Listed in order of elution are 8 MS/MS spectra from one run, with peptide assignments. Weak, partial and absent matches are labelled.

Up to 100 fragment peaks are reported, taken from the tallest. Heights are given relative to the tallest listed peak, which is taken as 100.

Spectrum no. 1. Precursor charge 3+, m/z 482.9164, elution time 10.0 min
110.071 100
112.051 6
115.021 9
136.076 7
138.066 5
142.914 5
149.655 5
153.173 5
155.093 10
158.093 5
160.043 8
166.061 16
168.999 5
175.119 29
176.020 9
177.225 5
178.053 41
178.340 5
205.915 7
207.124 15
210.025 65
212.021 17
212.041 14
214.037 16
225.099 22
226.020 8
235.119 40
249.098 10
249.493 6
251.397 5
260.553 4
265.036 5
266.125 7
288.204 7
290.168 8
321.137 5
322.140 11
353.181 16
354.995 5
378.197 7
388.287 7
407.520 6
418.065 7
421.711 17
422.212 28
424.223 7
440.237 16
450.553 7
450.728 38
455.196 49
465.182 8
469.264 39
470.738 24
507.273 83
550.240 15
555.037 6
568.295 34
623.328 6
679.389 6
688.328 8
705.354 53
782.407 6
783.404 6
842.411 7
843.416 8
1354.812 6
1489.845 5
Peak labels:
| m/z | ion |
|---|---|
| 110.071 | imm. H |
| 158.093 | y1-17 |
| 175.119 | y1 |
| 353.181 | y5^2 |
| 421.711 | y6^2 |
| 422.212 | y6^2 isotope |
| 440.237 | y3 |
| 507.273 | b2 |
| 568.295 | y4 |
| 688.328 | y5-17 |
| 705.354 | y5 |
| 842.411 | y6 |
| 843.416 | y6 isotope |
Candidates:
1) [TMTpro]-SDPHHQHQR as its M+1 isotope - 0.99
Share of listed intensity explained: 37%

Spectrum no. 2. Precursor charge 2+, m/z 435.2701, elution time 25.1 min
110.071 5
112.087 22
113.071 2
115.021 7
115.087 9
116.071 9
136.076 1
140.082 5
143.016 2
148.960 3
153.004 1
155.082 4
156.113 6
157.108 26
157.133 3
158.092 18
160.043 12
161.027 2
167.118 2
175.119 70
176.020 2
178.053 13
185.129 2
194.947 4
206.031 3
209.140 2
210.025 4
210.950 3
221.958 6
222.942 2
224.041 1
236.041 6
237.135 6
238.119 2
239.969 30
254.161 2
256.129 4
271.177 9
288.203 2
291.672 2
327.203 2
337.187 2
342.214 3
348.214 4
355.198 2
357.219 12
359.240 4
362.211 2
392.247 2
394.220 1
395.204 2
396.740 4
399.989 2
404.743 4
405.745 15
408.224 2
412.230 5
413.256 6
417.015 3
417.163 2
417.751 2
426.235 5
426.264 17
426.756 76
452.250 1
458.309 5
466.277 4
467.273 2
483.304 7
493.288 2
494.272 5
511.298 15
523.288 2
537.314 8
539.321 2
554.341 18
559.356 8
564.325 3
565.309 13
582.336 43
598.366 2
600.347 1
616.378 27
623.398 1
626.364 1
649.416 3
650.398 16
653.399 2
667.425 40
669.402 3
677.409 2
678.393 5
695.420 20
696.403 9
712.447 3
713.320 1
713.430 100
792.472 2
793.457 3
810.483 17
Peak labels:
| m/z | ion |
|---|---|
| 112.087 | imm. R-17 |
| 157.108 | y1-18 |
| 158.092 | y1-17 |
| 175.119 | y1 |
| 271.177 | y2-17 |
| 288.203 | y2 |
| 291.672 | b5^2 |
| 348.214 | b6^2 |
| 357.219 | y6^2 |
| 426.235 | internal LNPT |
| 426.264 | prec-18^2 |
| 426.756 | prec-17^2 |
| 554.341 | a5 |
| 564.325 | b5-18 |
| 565.309 | b5-17 |
| 582.336 | b5 |
| 600.347 | y5 |
| 667.425 | a6 |
| 677.409 | b6-18 |
| 678.393 | b6-17 |
| 695.420 | b6 |
| 696.403 | y6-17 |
| 713.430 | y6 |
Candidates:
1) RLNPTLR - 0.60

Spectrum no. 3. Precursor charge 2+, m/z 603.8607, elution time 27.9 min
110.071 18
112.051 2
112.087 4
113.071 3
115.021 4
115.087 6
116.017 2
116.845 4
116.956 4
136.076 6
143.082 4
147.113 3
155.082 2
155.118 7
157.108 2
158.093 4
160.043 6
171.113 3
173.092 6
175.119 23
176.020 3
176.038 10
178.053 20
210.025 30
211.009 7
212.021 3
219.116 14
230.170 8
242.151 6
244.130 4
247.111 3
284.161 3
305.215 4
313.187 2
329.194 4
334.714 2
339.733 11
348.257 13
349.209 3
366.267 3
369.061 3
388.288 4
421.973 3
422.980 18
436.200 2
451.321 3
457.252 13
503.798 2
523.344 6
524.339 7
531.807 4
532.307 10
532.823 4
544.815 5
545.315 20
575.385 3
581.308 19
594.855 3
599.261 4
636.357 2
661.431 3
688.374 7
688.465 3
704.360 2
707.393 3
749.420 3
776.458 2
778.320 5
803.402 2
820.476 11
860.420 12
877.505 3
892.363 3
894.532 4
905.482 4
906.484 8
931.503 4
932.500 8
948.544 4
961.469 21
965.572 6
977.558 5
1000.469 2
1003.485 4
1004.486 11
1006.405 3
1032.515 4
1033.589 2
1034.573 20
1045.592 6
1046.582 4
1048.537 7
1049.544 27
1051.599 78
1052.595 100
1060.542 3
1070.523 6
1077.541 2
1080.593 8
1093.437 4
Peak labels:
| m/z | ion |
|---|---|
| 112.087 | imm. R-17 |
| 115.087 | a2 |
| 143.082 | b2 |
| 157.108 | y1-18 |
| 158.093 | y1-17 |
| 175.119 | y1 |
| 242.151 | b3 |
| 305.215 | intact tag |
| 313.187 | b4 |
| 532.823 | y7^2 |
| 594.855 | prec-18^2 |
| 661.431 | y3-17 |
| 776.458 | y4-17 |
| 877.505 | y5-17 |
| 894.532 | y5 |
| 948.544 | y6-17 |
| 965.572 | y6 |
Candidates:
1) AAVATDAK[TMTpro]R - 0.55

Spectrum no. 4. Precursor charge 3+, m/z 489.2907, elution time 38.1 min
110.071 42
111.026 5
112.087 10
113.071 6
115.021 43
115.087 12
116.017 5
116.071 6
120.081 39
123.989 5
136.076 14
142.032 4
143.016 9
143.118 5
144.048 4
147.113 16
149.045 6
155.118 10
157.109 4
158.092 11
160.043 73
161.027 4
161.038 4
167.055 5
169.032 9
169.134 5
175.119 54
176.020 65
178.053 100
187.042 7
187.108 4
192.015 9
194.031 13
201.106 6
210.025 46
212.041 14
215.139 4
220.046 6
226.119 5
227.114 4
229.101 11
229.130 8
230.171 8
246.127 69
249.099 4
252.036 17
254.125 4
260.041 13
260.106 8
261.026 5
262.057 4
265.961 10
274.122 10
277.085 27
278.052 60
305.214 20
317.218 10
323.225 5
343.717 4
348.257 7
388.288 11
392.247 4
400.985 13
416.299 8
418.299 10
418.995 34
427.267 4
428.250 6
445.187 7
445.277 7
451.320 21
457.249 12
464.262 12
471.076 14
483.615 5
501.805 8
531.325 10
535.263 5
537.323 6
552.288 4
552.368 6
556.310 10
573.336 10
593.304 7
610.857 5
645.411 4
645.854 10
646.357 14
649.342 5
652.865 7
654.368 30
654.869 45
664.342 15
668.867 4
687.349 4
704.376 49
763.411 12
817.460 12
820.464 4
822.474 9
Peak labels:
| m/z | ion |
|---|---|
| 112.087 | imm. R-17 |
| 120.081 | imm. F |
| 157.109 | y1-18 |
| 158.092 | y1-17 |
| 175.119 | y1 |
| 229.130 | y2-17 |
| 254.125 | b2-17 |
| 305.214 | intact tag |
| 343.717 | b3-17^2 |
| 464.262 | y4 |
| 483.615 | prec-17^3 |
| 501.805 | b6^2 |
| 537.323 | b7^2 |
| 593.304 | y5 |
| 610.857 | b8^2 |
| 664.342 | y6 |
| 763.411 | y7 |
Candidates:
1) NRK[TMTpro]VAEAFAR - 0.90
Share of listed intensity explained: 15%

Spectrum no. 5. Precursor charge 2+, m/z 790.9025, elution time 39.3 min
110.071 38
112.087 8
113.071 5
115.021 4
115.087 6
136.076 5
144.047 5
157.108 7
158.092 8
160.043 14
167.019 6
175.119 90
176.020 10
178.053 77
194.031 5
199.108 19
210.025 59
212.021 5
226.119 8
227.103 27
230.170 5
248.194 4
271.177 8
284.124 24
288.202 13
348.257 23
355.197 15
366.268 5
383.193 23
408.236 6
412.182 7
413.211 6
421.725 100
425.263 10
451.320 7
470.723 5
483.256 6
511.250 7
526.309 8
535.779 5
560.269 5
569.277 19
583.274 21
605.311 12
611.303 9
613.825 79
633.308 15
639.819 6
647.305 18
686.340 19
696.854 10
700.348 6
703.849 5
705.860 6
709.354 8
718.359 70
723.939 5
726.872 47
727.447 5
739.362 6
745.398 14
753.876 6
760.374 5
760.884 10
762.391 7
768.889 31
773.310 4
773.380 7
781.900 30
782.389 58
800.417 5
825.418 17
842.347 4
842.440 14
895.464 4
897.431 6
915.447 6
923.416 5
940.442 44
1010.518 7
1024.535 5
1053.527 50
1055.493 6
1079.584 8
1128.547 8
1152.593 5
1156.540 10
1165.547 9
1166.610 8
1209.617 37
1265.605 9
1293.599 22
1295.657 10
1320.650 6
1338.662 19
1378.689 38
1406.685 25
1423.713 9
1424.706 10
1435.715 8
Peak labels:
| m/z | ion |
|---|---|
| 110.071 | imm. H |
| 112.087 | imm. R-17 |
| 157.108 | y1-18 |
| 158.092 | y1-17 |
| 175.119 | y1 |
| 199.108 | internal PE-28 |
| 226.119 | b3 |
| 227.103 | internal PE |
| 271.177 | y2-17 |
| 284.124 | internal PEG |
| 288.202 | y2 |
| 383.193 | internal PEGV |
| 408.236 | y3-17 |
| 412.182 | b5 |
| 425.263 | y3 |
| 470.723 | y7-17^2 |
| 483.256 | a6 |
| 511.250 | b6 |
| 526.309 | y4 |
| 535.779 | y8^2 |
| 605.311 | y10-17^2 |
| 611.303 | internal PEGVID |
| 613.825 | y10^2 |
| 647.305 | b12^2 |
| 686.340 | y5 |
| 703.849 | b13^2 |
| 718.359 | y12-17^2 |
| 726.872 | y12^2 |
| 739.362 | b8 |
| 753.876 | y13-17^2 |
| 762.391 | y13^2 |
| 781.900 | prec-18^2 |
| 782.389 | prec-17^2 |
| 825.418 | y6-17 |
| 842.440 | y6 |
| 895.464 | b9 |
| 940.442 | y7-17 |
| 1053.527 | y8-17 |
| 1055.493 | b10 |
| 1128.547 | a11 |
| 1152.593 | y9-17 |
| 1156.540 | b11 |
| 1209.617 | y10-17 |
| 1265.605 | a12 |
| 1293.599 | b12 |
| 1338.662 | y11-17 |
| 1378.689 | a13 |
| 1406.685 | b13 |
| 1435.715 | y12-17 |
Candidates:
1) GAPEGVIDRC[Carbamidomethyl]THIR - 0.99
Share of listed intensity explained: 61%

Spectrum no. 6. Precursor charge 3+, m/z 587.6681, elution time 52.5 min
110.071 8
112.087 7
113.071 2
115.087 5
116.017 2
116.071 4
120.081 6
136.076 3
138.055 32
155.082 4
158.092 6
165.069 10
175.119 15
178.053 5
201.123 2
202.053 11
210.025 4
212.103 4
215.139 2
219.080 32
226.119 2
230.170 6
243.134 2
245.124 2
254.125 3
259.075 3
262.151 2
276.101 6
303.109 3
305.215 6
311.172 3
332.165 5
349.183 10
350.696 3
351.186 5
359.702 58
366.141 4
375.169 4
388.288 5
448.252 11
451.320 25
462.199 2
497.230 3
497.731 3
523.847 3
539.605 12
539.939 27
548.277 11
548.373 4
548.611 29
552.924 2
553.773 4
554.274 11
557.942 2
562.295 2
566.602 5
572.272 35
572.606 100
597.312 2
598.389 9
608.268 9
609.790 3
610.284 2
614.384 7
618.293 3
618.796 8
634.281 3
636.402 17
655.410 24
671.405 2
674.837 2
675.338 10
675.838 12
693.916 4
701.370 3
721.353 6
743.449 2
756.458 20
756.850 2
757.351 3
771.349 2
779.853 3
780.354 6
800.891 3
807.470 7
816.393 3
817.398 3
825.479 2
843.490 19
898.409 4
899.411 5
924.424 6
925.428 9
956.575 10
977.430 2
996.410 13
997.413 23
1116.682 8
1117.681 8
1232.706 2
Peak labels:
| m/z | ion |
|---|---|
| 136.076 | imm. Y |
| 212.103 | b2-64 |
| 259.075 | b2-17 |
| 276.101 | b2 |
| 305.215 | intact tag |
| 311.172 | b3-64 |
| 375.169 | b3 |
| 451.320 | y1 |
| 523.847 | y3^2 |
| 614.384 | y2 |
| 636.402 | y5^2 |
| 693.916 | y6^2 |
| 743.449 | y7^2 |
Candidates:
1) M[Oxidation]QVDPQK[TMTpro]YK[TMTpro] - 0.90
Share of listed intensity explained: 10%

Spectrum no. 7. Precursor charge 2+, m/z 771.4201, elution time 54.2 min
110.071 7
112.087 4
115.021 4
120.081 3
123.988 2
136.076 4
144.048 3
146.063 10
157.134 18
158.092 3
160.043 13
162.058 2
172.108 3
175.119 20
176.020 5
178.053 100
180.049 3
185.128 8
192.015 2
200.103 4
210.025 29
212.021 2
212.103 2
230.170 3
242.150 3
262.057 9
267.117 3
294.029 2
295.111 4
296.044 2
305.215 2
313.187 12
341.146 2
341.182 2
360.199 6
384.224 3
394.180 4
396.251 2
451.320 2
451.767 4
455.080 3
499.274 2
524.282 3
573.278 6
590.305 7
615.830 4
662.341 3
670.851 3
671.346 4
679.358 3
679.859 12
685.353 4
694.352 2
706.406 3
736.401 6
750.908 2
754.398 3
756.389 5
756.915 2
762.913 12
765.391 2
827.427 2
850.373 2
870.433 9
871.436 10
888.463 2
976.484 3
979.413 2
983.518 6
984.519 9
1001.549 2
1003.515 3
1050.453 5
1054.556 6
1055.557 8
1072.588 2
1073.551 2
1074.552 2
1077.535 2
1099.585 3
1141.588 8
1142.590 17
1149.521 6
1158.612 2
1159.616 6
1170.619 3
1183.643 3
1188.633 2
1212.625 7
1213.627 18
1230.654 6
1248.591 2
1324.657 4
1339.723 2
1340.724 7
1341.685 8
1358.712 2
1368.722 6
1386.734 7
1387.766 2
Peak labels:
| m/z | ion |
|---|---|
| 112.087 | imm. R-17 |
| 157.134 | a2 |
| 158.092 | y1-17 |
| 175.119 | y1 |
| 185.128 | b2 |
| 313.187 | b3 |
| 360.199 | y3 |
| 384.224 | b4 |
| 499.274 | y4-17 |
| 524.282 | b6-18 |
| 670.851 | y12-17^2 |
| 671.346 | y12-17^2 isotope |
| 679.358 | y12^2 |
| 685.353 | y5-17 |
| 756.389 | y6-17 |
| 870.433 | y7-17 |
| 983.518 | y8-17 |
| 1054.556 | y9-17 |
| 1141.588 | y10-17 |
| 1158.612 | y10 |
| 1212.625 | y11-17 |
Candidates:
1) ALQASALNAWRGQR - 0.80

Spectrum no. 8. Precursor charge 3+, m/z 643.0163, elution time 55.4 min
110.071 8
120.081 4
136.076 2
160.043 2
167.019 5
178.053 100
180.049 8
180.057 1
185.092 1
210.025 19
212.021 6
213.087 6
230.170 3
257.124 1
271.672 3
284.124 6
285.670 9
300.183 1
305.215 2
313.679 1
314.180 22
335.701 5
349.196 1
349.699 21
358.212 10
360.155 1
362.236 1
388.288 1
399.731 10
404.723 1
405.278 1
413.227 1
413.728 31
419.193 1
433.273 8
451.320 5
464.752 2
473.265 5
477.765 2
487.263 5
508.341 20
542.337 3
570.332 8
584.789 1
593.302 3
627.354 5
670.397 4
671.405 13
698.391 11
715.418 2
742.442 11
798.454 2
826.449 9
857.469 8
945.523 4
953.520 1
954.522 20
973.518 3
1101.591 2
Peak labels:
| m/z | ion |
|---|---|
| 110.071 | imm. H |
| 120.081 | imm. F |
| 136.076 | imm. Y |
| 185.092 | internal PD-28 |
| 213.087 | internal PD |
| 257.124 | internal GAQ |
| 284.124 | internal PDA |
| 285.670 | b3^2 |
| 305.215 | intact tag |
| 314.180 | b4^2 |
| 349.699 | b5^2 |
| 360.155 | internal FPD |
| 362.236 | b1 |
| 404.723 | b6-18^2 |
| 405.278 | a2 |
| 413.728 | b6^2 |
| 433.273 | b2 |
| 451.320 | y1 |
| 477.765 | y6^2 |
| 487.263 | b7^2 |
| 508.341 | y2 |
| 542.337 | a3 |
| 570.332 | b3 |
| 584.789 | b9-17^2 |
| 593.302 | b9^2 |
| 627.354 | b4 |
| 670.397 | a5 |
| 671.405 | y3 |
| 698.391 | b5 |
| 742.442 | y4 |
| 798.454 | a6 |
| 826.449 | b6 |
| 857.469 | y5 |
| 945.523 | a7 |
| 954.522 | y6 |
| 973.518 | b7 |
| 1101.591 | y7 |
Candidates:
1) [TMTpro]-GAHGAQFPDAYGK[TMTpro] - 0.99
Share of listed intensity explained: 58%
Specificity: one end was not made by the enzyme

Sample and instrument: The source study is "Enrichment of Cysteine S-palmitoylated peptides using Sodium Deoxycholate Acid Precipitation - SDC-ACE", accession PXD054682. Species listed for the study: Acyrthosiphon pisum and Mus musculus. The study introduces SDC-ACE, an enrichment method for S-palmitoylated peptides based on their co-precipitation with sodium deoxycholate under acidic conditions. It is applied to mouse brain, to six mouse tissues compared by TMTpro labelling, and to brains of diabetic db/db mice versus wild type. Sample details: material: tissue membrane protein fraction (pooled TMT mix of six tissues); tmt channels: kidney, heart, brain, liver, brown adipose tissue, white adipose tissue (2 replicates each), tissue mixture; extract: SDC-ACE enriched de-palmitoylated peptides; method: TMTpro labelling, high pH RP fractionation, Orbitrap Exploris 480, HCD; fraction: high pH fraction 05. Protein digestion was performed with trypsin. Fragmentation was done with HCD.